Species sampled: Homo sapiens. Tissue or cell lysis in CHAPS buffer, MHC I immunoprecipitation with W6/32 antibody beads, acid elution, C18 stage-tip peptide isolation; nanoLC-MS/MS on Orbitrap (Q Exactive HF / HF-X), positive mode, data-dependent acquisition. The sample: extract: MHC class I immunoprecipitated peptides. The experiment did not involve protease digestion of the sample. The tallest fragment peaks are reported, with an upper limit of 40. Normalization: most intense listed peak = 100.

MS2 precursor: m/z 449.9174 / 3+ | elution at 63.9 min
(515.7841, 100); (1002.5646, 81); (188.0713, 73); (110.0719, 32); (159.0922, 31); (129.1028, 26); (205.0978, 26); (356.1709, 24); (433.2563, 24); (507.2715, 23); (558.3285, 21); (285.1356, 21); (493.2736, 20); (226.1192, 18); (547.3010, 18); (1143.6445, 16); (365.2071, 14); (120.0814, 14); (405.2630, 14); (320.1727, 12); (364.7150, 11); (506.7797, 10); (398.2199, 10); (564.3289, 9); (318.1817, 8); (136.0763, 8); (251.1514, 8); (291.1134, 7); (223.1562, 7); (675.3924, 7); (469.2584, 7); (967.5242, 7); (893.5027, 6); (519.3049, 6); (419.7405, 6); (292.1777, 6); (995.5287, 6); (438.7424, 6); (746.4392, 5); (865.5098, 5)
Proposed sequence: RYLNKAFHIW [0.99]
Matched intensity: 64%
Taxon: Homo sapiens
Measured neutral mass: 1346.730 Da
Identified fragments: 110.0719 Imm-H, 120.0814 Imm-F, 136.0763 Imm-Y, 159.0922 Imm-W, 205.0978 y1, 223.1562 int(HI-CO), 251.1514 int(HI), 285.1356 int(FH), 292.1777 a2, 318.1817 y2, 320.1727 b2, 356.1709 int(AFH), 364.7150 b6-H2O(2+), 365.2071 b6-NH3(2+), 398.2199 int(FHI), 405.2630 a3, 433.2563 b3, 438.7424 b7-NH3(2+), 469.2584 int(AFHI), 506.7797 b8-H2O(2+), 507.2715 b8-NH3(2+), 515.7841 b8(2+), 519.3049 a4, 547.3010 b4, 675.3924 b5, 746.4392 b6, 865.5098 a7, 893.5027 b7, 1143.6445 b9